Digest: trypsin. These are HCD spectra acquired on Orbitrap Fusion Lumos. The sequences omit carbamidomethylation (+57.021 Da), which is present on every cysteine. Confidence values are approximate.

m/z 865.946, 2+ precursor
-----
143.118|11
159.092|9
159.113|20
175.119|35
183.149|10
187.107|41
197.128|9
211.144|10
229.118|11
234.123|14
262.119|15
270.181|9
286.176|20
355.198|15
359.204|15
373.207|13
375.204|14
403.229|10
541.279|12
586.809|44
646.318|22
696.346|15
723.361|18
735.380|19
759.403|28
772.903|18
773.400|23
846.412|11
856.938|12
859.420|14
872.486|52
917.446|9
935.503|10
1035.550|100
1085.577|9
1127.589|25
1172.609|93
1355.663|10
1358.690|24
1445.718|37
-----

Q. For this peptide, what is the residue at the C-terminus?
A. Arginine (R).

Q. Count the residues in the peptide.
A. It contains 14 residues.

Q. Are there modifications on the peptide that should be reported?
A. None.

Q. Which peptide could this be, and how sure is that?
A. SVVSWHYLINEIDR
Conf.: firm, 99%
Could also be: -

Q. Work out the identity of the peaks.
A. 175.119 = y1, 403.229 = y3, 646.318 = y5, 759.403 = y6, 872.486 = y7, 1035.550 = y8, 1172.609 = y9, 586.809 = y9++, 1358.690 = y10, 1445.718 = y11, 723.361 = y11++, 772.903 = y12++, 187.107 = b2, 286.176 = b3, 373.207 = b4, 696.346 = b6, 859.420 = b7, 1085.577 = b9, 355.198 = b4-H2O, 541.279 = b5-H2O, 159.113 = a2, 856.938 = precursor-H2O++, 229.118 = internal ID, 159.092 = imm W, 773.400 = y12++ M+1

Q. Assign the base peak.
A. m/z 1035.550 corresponds to y8, i.e. the last 8 residues (YLINEIDR), charge 1+.

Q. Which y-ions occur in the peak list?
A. y1, y3, y5, y6, y7, y8, y9, y10, y11 and y12.

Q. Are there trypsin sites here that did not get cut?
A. It has none.